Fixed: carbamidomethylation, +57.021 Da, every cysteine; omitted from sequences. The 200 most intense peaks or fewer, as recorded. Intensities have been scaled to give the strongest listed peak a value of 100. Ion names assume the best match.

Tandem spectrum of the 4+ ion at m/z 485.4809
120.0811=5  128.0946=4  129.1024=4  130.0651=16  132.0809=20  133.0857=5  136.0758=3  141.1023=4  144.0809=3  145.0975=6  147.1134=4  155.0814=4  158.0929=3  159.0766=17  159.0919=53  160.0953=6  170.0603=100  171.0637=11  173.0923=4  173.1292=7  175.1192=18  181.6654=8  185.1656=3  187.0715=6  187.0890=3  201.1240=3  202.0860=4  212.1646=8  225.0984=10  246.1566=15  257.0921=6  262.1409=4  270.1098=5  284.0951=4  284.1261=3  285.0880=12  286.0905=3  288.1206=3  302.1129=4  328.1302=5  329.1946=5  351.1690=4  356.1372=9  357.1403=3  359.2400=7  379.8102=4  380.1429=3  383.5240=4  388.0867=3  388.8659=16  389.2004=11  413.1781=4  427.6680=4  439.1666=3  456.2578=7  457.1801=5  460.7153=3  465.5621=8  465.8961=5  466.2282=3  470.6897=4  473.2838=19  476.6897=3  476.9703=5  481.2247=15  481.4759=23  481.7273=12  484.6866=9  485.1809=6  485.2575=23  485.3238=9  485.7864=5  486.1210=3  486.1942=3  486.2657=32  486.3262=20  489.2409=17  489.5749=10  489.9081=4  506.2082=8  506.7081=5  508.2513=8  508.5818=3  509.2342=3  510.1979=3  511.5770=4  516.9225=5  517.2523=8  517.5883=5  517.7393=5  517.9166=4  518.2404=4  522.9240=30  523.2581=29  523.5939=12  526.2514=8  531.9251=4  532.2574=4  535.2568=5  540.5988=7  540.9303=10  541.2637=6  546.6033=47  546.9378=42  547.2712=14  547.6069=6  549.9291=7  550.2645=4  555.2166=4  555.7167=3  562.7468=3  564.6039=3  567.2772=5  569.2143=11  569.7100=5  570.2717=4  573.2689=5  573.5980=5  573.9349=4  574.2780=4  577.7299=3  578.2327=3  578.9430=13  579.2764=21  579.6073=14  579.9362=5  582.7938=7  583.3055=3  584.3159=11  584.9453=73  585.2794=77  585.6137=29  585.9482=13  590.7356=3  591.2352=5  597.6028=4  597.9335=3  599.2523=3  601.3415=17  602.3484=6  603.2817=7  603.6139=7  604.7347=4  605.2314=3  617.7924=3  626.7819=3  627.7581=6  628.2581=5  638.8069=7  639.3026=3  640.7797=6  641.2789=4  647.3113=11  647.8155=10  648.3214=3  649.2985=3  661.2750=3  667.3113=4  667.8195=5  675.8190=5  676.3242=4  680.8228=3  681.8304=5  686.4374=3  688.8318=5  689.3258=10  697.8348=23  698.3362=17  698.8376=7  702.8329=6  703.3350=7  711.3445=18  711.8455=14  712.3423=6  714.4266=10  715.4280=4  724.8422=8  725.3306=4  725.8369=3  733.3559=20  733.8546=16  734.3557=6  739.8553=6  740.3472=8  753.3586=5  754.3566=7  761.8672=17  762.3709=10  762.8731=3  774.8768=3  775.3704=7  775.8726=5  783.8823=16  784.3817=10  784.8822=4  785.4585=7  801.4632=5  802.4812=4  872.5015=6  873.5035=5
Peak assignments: -
Top hit: unassigned
Precursor neutral mass: 1937.894 Da

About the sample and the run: The sample was obtained from Mycobacterium tuberculosis H37Rv. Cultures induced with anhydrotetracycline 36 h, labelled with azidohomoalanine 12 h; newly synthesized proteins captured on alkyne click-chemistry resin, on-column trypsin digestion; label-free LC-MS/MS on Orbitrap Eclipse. Cleaved with trypsin. Acquisition was done on Orbitrap Eclipse.